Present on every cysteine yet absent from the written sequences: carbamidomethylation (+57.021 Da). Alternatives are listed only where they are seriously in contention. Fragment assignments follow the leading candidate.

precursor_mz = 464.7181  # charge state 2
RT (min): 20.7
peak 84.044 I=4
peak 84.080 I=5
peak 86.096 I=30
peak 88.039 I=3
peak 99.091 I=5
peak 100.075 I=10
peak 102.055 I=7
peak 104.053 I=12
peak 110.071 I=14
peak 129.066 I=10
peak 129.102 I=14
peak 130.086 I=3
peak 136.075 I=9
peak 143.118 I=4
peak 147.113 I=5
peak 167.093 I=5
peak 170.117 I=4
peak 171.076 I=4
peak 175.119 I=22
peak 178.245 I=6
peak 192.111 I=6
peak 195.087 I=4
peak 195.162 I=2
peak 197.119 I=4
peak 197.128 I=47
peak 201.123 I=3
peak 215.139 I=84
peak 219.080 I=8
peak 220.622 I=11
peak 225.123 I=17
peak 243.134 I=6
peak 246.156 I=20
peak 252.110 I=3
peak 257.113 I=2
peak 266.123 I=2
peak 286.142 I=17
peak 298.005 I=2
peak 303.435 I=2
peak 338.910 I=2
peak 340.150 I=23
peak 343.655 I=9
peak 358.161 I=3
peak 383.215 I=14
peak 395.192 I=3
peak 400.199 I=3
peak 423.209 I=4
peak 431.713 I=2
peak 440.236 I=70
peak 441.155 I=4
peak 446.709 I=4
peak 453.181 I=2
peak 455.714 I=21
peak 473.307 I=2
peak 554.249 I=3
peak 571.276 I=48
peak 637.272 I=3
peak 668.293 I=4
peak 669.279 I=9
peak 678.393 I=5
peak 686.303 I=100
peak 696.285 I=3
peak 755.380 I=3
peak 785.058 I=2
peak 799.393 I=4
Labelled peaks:
- Imm-E-H2O, 84.044
- Imm-L/I, 86.096
- Imm-D, 88.039
- a1, 102.055
- Imm-M, 104.053
- Imm-H, 110.071
- internal GH-CO, 167.093
- y1, 175.119
- internal GH, 195.087
- a2, 215.139
- y4++, 220.622
- b2-H2O, 225.123
- b2, 243.134
- y2, 246.156
- internal GHA, 266.123
- y5++, 286.142
- b3-H2O, 340.150
- y6++, 343.655
- b3, 358.161
- y3, 383.215
- y7++, 400.199
- y4-NH3, 423.209
- y4, 440.236
- internal DMGH, 441.155
- prec-H2O++, 455.714
- y5-NH3, 554.249
- y5, 571.276
- y6-H2O, 668.293
- y6-NH3, 669.279
- y6, 686.303
- y7, 799.393
Best hit: EIDMGHAR
Confidence: 99%
Bonds covered: 7 of 7; Measured neutral mass: 927.422 Da

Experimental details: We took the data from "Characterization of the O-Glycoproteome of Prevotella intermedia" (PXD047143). The sample analysed here came from Prevotella intermedia ATCC 25611 = DSM 20706. The sample: strain: ATCC 25611. The peptides result from digestion with trypsin. Acquisition was done on Orbitrap Fusion Lumos.